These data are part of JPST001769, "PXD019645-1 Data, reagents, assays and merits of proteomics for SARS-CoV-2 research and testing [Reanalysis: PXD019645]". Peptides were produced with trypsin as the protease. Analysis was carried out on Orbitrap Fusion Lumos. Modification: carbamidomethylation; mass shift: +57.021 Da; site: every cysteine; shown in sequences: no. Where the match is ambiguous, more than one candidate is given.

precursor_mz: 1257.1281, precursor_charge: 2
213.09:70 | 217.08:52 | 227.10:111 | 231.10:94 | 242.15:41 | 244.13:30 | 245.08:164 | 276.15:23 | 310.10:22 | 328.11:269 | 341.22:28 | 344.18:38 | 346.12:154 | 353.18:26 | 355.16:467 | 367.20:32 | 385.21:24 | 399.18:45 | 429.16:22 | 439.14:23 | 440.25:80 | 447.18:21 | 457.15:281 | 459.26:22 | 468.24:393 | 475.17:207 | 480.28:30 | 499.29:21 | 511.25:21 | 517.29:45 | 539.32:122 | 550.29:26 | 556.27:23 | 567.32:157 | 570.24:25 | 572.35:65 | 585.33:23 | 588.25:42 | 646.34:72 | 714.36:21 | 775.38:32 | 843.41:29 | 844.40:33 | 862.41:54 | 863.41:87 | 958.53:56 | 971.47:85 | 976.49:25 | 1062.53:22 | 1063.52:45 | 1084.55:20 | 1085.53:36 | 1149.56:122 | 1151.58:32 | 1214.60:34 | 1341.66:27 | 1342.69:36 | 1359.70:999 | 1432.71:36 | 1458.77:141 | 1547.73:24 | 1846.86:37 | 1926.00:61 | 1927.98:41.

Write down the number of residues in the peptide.
22 amino acid residues.

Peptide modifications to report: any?
No modification to report.

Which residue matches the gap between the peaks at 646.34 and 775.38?
The residue matching the gap of 129.04 is glutamate (E), residue mass 129.04.

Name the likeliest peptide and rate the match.
DETEIPEQLVPISSLSEEQLEK (0.99)

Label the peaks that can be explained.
{"y12": 1359.70, "internal PEQ": 355.16, "internal IPEQ": 468.24, "b4-H2O": 457.15, "b3-H2O": 328.11, "b4": 475.17, "b2": 245.08, "internal PEQLV": 567.32, "b3": 346.12, "y13": 1458.77, "y10": 1149.56, "internal PE": 227.10, "internal ET": 231.10, "y5": 646.34, "internal ET-H2O": 213.09, "y17": 1926.00, "y7": 862.41, "a2": 217.08, "y4": 517.29, "b5": 588.25, "internal QL": 242.15, "internal TEI": 344.18, "y7-H2O": 844.40, "y6": 775.38, "internal QLV": 341.22, "b5-H2O": 570.24, "internal PISS": 385.21, "y2": 276.15, "internal PISSLS": 585.33, "y9": 1062.53, "y4-H2O": 499.29, "y19(2+)": 1084.55}

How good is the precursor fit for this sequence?
Calculated m/z 1257.1289 implies an error of -0.6 ppm.